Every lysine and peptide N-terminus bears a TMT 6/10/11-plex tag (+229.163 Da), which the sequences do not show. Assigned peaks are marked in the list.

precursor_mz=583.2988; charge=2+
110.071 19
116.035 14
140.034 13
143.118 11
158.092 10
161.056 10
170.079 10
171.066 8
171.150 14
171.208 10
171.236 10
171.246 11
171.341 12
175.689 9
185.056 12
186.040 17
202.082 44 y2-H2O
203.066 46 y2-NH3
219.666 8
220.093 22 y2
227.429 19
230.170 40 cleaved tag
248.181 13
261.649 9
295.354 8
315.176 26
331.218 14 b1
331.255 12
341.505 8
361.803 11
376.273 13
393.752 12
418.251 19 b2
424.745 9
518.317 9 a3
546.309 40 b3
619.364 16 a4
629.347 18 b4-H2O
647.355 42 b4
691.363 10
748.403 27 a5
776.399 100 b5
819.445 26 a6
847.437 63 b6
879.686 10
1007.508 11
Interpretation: TSQTEAVNS
Certainty: very high
PTMs: only the fixed ones | Molecular formula: C44[13C]4H81N12[15N]O20 | Calculated mass: 1164.5825 Da | Backbone bonds with an ion: 7 of 8 | From protein: Spermatogenesis-associated serine-rich protein 2 (SPATS2, Q86XZ4) | Taxon: Homo sapiens

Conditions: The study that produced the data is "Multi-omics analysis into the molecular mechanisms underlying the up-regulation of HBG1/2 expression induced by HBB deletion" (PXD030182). The specimen is from Homo sapiens. Experimental condition: strain: HUDEP2; material: cells; mixed conditions: wild type and HBB knockout. The enzyme used for digestion was trypsin. Tandem mass spectra were obtained on LTQ Orbitrap by means of HCD fragmentation.